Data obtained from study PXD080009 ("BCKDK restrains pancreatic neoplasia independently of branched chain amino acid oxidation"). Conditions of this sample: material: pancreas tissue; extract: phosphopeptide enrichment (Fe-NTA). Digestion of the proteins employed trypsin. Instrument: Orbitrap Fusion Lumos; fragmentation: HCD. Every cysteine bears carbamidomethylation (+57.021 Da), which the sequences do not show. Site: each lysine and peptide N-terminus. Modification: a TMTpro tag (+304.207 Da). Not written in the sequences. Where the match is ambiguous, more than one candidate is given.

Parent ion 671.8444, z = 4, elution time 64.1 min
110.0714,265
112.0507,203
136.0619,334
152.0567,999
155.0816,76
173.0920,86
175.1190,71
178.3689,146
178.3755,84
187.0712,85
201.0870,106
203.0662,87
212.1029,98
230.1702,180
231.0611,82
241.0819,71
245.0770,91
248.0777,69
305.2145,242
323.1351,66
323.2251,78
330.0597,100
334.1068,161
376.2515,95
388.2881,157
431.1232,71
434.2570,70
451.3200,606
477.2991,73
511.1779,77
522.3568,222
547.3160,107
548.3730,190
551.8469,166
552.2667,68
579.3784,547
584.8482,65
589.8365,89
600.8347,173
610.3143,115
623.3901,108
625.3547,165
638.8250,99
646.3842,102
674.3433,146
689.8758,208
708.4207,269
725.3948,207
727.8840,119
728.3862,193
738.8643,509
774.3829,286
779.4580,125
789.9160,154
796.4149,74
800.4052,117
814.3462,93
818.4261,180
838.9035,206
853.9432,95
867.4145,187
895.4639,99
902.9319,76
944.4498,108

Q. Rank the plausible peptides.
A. KES(+79.97)GEGAEAEGATAEGAK
Conf.: confident, 99%

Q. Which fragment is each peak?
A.
mz,ion
155.0816,internal AT-H2O
173.0920,internal AT
187.0712,internal GE
201.0870,internal AE
305.2145,tag ion
451.3200,y1
522.3568,y2
579.3784,y3
589.8365,b6-H3PO4²⁺
610.3143,b5²⁺
625.3547,b7-H3PO4²⁺
638.8250,b6²⁺
674.3433,b7²⁺
689.8758,b8-H3PO4²⁺
708.4207,y4
725.3948,b9-H3PO4²⁺
738.8643,b8²⁺
774.3829,b9²⁺
779.4580,y5
789.9160,b10-H3PO4²⁺
818.4261,b11-H3PO4²⁺
838.9035,b10²⁺
853.9432,b12-H3PO4²⁺
867.4145,b11²⁺
895.4639,prec³⁺
902.9319,b12²⁺
944.4498,b13-H2O²⁺